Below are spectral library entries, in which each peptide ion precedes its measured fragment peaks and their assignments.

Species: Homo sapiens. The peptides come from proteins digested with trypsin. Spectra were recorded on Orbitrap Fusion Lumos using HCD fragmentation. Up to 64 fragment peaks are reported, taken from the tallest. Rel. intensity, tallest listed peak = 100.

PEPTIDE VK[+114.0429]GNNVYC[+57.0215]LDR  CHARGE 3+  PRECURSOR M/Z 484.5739
- 830.427:3
- 728.316:10
- 726.319:100 (y5)
- 717.393:6
- 627.315:51 (b5)
- 610.291:15 (b5-17)
- 609.302:3 (b5-18)
- 605.819:4
- 603.292:4
- 593.267:8
- 588.297:7
- 582.296:5
- 563.256:52 (y4)
- 528.255:7
- 513.277:5 (b4)
- 511.226:5
- 422.711:3
- 403.227:15 (y3)
- 363.666:4 (y5(2+))
- 349.700:6
- 342.210:7 (b2)
- 341.186:5
- 332.672:3
- 324.100:4 (int. YC[+57.0215])
- 314.163:7 (b5(2+))
- 291.653:3
- 290.144:5 (y2)
- 283.137:4
- 274.119:3 (int. C[+57.0215]L)
- 271.138:10
- 264.274:3
- 246.126:4 (int. C[+57.0215]L-28)
- 225.096:3
- 219.148:3
- 215.137:3
- 200.702:2
- 183.149:2
- 181.098:4
- 178.217:34
- 175.117:19 (y1)
- 173.127:3
- 169.095:2
- 150.630:2
- 136.074:34 (Y immonium)
- 133.041:3 (C(cam) immonium)
- 129.351:2
- 129.101:4
- 127.610:2
Confidence in the match: almost certain, 99%

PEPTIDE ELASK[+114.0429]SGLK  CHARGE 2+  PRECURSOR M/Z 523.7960
- 804.459:100 (y7)
- 787.453:9
- 785.453:10
- 733.421:62 (y6)
- 716.841:10
- 698.355:9
- 659.167:9
- 646.392:18 (y5)
- 633.833:14
- 563.784:65
- 535.278:10
- 515.289:21 (prec-17(2+))
- 514.793:16 (prec-18(2+))
- 506.278:10
- 486.778:14
- 486.280:12
- 457.771:25
- 404.250:26 (y4)
- 402.733:15 (y7(2+))
- 393.718:9
- 374.220:11
- 369.225:56
- 338.700:10
- 325.143:9
- 323.732:7
- 317.217:14 (y3)
- 288.206:11
- 243.135:21 (b2)
- 225.123:12 (b2-18)
- 215.139:63 (a2)
- 197.128:33
- 178.228:23
- 178.208:42
- 164.091:7
- 159.045:7
- 147.112:18 (y1)
- 129.101:15 (y1-18)
- 121.502:5
- 111.885:5
- 107.520:5
- 102.055:6 (a1)
Confidence in the match: almost certain, 99%